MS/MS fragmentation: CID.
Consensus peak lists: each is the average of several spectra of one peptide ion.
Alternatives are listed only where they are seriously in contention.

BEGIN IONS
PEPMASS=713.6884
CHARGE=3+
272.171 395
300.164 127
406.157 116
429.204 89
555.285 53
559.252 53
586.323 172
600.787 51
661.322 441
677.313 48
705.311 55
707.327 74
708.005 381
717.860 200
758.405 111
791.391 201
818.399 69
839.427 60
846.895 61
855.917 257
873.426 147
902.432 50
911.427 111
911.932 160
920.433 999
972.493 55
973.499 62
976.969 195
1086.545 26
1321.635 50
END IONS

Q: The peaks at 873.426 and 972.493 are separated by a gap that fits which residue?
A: The residue mass of valine (V) is 99.068, which matches the gap of 99.067.

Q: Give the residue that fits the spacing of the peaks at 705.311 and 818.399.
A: The step is 113.088; leucine or isoleucine (L/I) has residue mass 113.084 and matches it.

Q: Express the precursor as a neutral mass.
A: 2138.043 Da, found by subtracting 1.00728 from the m/z and multiplying the difference by 3.

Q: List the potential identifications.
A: WIEEFLPDHVDTAGGPVTR
Chance of being right: 0.99

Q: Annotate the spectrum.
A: [(272.171, "a(2)"), (300.164, "b(2)"), (406.157, "int EEF"), (429.204, "b(3)"), (555.285, "y(11)++"), (586.323, "y(6)"), (661.322, "y(13)++"), (677.313, "a(5)"), (705.311, "b(5)"), (708.005, "p-NH3+++"), (717.860, "y(14)++"), (758.405, "y(8)"), (791.391, "y(15)++"), (818.399, "b(6)"), (846.895, "y(16)-H2O++"), (855.917, "y(16)++"), (873.426, "y(9)"), (911.427, "y(17)-H2O++"), (911.932, "y(17)-NH3++"), (920.433, "y(17)++"), (972.493, "y(10)"), (973.499, "y(10) isotope"), (976.969, "y(18)++"), (1321.635, "y(13)")]

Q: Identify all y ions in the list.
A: y6, y8, y9, y10, y11, y13, y14, y15, y16, y17 and y18.

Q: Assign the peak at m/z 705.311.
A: What appears at m/z 705.311 is b(5), namely the first 5 residues (WIEEF), charge 1+.

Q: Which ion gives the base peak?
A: Ion y(17)++ is the peak at m/z 920.433: the last 17 residues (EEFLPDHVDTAGGPVTR), charge 2+.

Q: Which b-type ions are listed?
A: b2, b3, b5 and b6.